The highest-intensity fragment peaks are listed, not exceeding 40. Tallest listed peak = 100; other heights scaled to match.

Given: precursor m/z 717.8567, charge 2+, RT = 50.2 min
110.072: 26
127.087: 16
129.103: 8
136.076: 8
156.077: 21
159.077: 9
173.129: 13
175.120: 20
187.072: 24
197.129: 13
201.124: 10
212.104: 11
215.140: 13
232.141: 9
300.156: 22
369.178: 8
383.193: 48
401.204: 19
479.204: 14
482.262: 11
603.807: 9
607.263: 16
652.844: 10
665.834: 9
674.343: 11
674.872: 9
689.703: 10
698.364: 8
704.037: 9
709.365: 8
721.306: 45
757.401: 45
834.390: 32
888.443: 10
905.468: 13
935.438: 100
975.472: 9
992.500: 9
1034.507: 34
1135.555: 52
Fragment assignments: {"175.120": "y1", "232.141": "y2", "479.204": "y4", "607.263": "y5", "721.306": "y6", "834.390": "y7", "935.438": "y8", "1034.507": "y9", "1135.555": "y10", "187.072": "b2", "300.156": "b3", "401.204": "b4", "383.193": "b4-H2O", "482.262": "b5-H2O", "159.077": "a2", "173.129": "internal TV-CO", "197.129": "internal IT-H2O", "201.124": "internal TV", "215.140": "internal IT"}
Candidate sequences: {"DAITVTLNQSC[Carbamidomethyl]GR": "99%"}
Modifications: carbamidomethylation on C11
Formula: C57H99N19O22S
Calculated mass: 1433.6933 Da
Error: +3.9 ppm
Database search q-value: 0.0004
Measured neutral mass: 1433.699 Da
Order not fixed by the main ion series: D1-A2, S10-C11

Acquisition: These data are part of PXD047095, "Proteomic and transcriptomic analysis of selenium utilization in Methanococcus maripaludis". organism=Methanococcus maripaludis. Sample conditions: strain: JJ (DSM 2067); genome: CP026606; material: cells; medium: McSe medium. The proteins were cleaved with trypsin. MS instrument: Q Exactive | fragmentation: HCD.